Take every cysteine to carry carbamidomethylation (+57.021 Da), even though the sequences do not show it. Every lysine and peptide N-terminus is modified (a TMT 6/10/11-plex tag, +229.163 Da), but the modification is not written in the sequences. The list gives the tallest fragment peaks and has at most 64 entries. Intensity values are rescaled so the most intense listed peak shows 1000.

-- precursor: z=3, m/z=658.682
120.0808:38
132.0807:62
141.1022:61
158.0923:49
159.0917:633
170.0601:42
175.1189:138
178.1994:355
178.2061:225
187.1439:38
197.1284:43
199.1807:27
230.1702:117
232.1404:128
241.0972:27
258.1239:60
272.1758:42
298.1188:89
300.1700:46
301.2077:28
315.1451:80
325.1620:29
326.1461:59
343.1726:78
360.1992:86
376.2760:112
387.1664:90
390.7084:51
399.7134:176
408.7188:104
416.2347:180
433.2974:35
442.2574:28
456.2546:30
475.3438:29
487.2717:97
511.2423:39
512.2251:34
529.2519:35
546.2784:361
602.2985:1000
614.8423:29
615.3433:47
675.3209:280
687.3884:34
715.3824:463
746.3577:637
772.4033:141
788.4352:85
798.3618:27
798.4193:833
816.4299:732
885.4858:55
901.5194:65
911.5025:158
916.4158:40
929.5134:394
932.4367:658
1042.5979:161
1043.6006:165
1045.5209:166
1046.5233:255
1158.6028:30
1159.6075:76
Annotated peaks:
175.1189 y1 +R
232.1404 y2 +G
360.1992 y3 +Q
546.2784 y4 +W
675.3209 y5 +E
746.3577 y6 +A
932.4367 y7 +W
1045.5209 y8 +L
1158.6028 y9 +L
301.2077 b1 +A
416.2347 b2 +D
487.2717 b3 +A
602.2985 b4 +D
715.3824 b5 +L
816.4299 b6 +T
929.5134 b7 +L
1042.5979 b8 +L
158.0923 y1-NH3
343.1726 y3-NH3
529.2519 y4-NH3
798.4193 b6-H2O
911.5025 b7-H2O
687.3884 a5
788.4352 a6
901.5194 a7
258.1239 int(WA)
272.1758 int(LW-CO)
300.1700 int(LW)
315.1451 int(WQ)
387.1664 int(WAE)
159.0917 imm. W
230.1702 cleaved tag
1043.6006 b8 isotope
First choice: ADADLTLLWAEWQGR (0.99)
Modified residues: only the fixed ones
Bond coverage: 14 of 14
Taxon: Mus musculus
Neutral mass: 1973.024 Da

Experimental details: Sample origin: Mus musculus. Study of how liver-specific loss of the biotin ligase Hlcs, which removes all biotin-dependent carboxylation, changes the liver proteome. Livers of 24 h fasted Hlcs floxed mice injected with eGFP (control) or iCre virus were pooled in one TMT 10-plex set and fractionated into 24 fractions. Experimental condition: run type: fraction series; material: liver; genotype: Hlcs floxed; time: 24 h fasted; tmt mix: eGFP-injected control and iCre-injected Hlcs liver knockout; fraction: 6. Protease used: trypsin. Spectra were acquired by HCD fragmentation; the instrument was Orbitrap Fusion Lumos.